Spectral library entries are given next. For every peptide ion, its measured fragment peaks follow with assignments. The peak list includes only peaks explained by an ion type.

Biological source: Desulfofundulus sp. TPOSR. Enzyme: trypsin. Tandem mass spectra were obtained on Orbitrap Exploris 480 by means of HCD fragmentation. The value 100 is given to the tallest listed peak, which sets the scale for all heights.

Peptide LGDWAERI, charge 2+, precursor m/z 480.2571
143.119   12% [a2]
159.093   12% [imm(W)]
171.114   16% [b2]
286.142   15% [b3]
288.205   8% [y2]
329.173   5% [y5-17^2+]
417.249   13% [y3]
488.286   55% [y4]
674.366   47% [y5]
789.394   45% [y6]
828.397   5% [b7]
846.414   100% [y7]
Estimated confidence: 90%